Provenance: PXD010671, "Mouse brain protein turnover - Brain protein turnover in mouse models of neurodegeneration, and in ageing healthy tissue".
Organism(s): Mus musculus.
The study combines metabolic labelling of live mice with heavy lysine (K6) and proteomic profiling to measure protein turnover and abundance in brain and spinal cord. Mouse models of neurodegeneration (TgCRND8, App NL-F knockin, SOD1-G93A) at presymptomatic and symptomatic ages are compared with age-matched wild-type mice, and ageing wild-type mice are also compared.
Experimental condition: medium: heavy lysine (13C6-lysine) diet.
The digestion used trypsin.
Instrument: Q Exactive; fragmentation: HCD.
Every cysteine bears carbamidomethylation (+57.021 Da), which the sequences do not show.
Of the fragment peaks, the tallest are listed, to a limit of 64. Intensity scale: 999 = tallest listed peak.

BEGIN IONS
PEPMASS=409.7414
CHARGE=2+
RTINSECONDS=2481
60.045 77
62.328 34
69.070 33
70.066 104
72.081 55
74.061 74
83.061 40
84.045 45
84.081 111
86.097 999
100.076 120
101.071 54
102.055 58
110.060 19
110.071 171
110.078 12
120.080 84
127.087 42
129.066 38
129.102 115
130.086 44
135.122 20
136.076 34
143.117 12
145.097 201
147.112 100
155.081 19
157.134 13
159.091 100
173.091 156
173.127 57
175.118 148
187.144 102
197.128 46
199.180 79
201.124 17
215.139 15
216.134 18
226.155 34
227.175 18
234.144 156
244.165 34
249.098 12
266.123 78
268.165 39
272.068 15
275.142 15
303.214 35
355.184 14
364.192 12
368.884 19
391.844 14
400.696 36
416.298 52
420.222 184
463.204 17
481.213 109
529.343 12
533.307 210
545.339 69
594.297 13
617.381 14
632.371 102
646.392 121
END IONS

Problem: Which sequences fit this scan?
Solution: ATILWSK, confident

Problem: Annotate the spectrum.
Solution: 86.097 Imm-L/I, 533.307 y4, 145.097 a2, 420.222 y3, 234.144 y2, 173.091 b2, 646.392 y5, 129.102 y1-H2O, 84.081 Imm-K-NH3, 187.144 internal TI-CO, 159.091 Imm-W, 147.112 y1, 199.180 internal IL-CO, 60.045 Imm-S, 74.061 Imm-T, 197.128 internal TI-H2O, 130.086 y1-NH3, 268.165 b3-H2O, 155.081 b2-H2O, 227.175 internal IL, 216.134 y2-H2O, 215.139 internal TI
Probably mixed in: HQTNISELKR/3 at m/z 409.23, with 175.118 y1, 266.123 b2, 303.214 y2, 416.298 y3, 481.213 b4, 545.339 y4, 594.297 b5, 632.371 y5